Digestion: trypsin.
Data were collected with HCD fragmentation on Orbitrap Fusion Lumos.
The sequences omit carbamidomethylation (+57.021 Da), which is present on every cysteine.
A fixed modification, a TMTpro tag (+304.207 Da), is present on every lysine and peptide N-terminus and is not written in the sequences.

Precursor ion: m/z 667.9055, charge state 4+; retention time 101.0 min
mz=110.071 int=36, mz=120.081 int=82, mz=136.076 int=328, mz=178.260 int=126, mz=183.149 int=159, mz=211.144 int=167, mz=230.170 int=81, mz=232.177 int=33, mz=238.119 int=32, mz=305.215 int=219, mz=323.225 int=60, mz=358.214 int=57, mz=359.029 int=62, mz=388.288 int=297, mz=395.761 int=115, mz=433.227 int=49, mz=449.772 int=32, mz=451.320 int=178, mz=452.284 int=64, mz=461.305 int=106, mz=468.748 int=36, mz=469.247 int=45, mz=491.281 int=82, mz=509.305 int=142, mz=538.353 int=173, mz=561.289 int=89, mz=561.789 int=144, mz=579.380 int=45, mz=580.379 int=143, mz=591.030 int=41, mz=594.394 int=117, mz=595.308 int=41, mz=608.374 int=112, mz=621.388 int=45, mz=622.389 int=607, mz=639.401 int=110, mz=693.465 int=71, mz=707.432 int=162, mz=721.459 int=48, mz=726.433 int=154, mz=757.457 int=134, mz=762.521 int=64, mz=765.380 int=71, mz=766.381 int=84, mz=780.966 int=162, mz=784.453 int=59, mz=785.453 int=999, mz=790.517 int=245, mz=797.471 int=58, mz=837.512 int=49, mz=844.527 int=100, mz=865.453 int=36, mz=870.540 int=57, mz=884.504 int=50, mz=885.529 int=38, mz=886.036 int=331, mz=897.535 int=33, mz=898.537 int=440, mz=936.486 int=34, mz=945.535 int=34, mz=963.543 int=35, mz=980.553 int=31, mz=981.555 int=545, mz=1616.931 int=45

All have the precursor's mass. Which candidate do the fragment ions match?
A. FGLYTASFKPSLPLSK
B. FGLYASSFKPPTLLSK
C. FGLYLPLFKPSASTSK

C

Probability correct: 0.99
Peaks accounted for: y1+ 451.320, y2+ 538.353, y3+ 639.401, y4+ 726.433, y5+ 797.471, y6+ 884.504, y7+ 981.555, y7++ 491.281, y8++ 707.432, y9++ 780.966, y10++ 837.512, y11++ 886.036, y11+++ 591.030, b1+ 452.284, b2+ 509.305, b3+ 622.389, b4+ 785.453, b5+ 898.537, b9++ 844.527, y3-H2O+ 621.388, y7-H2O+ 963.543, a3+ 594.394, a4+ 757.457, a5+ 870.540, int(LP-CO) 183.149, int(LP) 211.144, int(PLF) 358.214, int(FK) 580.379, int(LFK) 693.465, int(PLFK) 790.517, Imm-F 120.081, Imm-Y 136.076, intact tag 305.215